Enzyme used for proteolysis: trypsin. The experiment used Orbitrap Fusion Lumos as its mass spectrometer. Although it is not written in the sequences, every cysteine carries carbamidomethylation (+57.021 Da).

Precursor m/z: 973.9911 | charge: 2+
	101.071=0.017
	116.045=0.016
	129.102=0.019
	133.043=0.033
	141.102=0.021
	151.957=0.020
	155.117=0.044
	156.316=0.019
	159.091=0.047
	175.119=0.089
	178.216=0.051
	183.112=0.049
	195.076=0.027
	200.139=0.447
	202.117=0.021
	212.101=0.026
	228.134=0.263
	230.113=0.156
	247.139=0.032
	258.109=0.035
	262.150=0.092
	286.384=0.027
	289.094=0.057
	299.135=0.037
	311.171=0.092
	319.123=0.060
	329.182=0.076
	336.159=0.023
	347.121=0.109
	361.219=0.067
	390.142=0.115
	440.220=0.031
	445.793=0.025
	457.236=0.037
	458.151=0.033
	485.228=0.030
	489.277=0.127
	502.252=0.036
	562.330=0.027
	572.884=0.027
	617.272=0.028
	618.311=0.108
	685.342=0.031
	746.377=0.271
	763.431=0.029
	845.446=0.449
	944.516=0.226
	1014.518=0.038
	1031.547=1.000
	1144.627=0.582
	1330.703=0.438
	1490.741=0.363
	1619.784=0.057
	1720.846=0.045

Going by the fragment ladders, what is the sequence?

Precursor (2+) at m/z 973.9911: neutral mass 1945.968 Da.

Reading the y ions from the C-terminus, with water plus a proton (19.018) as the start:
y1 175.119: +156.101 = R
y2 262.150: +87.031 = S
y3 361.219: +99.069 = V
y4 489.277: +128.058 = Q
y5 618.311: +129.034 = E
y6 746.377: +128.066 = Q
y7 845.446: +99.069 = V
y8 944.516: +99.070 = V
y9 1031.547: +87.031 = S
y10 1144.627: +113.080 = L/I
y11 1330.703: +186.076 = W
y12 1490.741: +160.038 = C(+57.02)
How far from the last y ion to MH+? 456.23 = a gap, left open

b ladder from the N-terminus, baseline proton = 1.007:
b2 228.134: +227.127 = possibly A + R, or L/I + N, or Q + V (order not shown)
b3 329.182: +101.048 = T
b4 457.236: +128.054 = Q
b5 617.272: +160.036 = C(+57.02)

From these steps alone: <227.127>TQCWLSVVQEQVSR. I and L are not distinguished.

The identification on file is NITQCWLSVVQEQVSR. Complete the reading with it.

- NI: calculated 227.127, observed 227.127
Its calculated mass is 1945.968 Da, and the precursor gives 1945.968.

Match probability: 99%
Matched peaks:
175.119 y1
262.150 y2
361.219 y3
489.277 y4
618.311 y5
746.377 y6
845.446 y7
944.516 y8
1031.547 y9
1144.627 y10
1330.703 y11
1490.741 y12
228.134 b2
329.182 b3
457.236 b4
617.272 b5
1014.518 y9-NH3
311.171 b3-H2O
200.139 a2
202.117 internal TQ-CO
212.101 internal TQ-H2O
230.113 internal TQ
258.109 internal QE
289.094 internal QC
390.142 internal TQC
101.071 immonium Q
133.043 immonium C(cam)
159.091 immonium W